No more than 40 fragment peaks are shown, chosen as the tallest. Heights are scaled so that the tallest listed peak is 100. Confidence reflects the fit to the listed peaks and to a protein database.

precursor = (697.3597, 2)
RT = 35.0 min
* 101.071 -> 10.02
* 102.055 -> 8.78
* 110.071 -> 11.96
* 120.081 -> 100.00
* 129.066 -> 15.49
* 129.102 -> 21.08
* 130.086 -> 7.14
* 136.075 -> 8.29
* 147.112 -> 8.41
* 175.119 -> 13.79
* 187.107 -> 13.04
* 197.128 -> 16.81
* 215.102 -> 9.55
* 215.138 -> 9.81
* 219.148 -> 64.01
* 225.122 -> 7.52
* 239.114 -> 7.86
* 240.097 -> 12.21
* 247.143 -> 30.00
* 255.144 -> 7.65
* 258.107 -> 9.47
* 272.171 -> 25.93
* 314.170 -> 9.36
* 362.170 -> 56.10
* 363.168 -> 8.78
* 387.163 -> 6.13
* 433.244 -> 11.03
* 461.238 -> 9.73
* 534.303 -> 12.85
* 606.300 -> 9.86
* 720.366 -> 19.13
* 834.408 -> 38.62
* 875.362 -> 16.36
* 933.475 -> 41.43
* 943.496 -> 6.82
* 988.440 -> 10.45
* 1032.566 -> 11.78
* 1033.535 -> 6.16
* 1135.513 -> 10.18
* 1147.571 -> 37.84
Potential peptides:
  FVDVVNGEYVPR - 0.99
PTMs: none
Matched intensity: 72%
Bond coverage: 8 of 11
Protein's organism: Homo sapiens
Fragment annotation:
120.081,imm(F)
219.148,a2
362.170,b3
933.475,y8
834.408,y7
1147.571,y10
247.143,b2
272.171,y2
720.366,y6
197.128,internal VP
175.119,y1
187.107,internal VD-CO
534.303,y4
433.244,a4
461.238,b4
215.102,internal VD
314.170,internal VDV
102.055,imm(E)
136.075,imm(Y)
255.144,y2-NH3

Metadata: The analysed material came from Homo sapiens. Fragmentation method: HCD.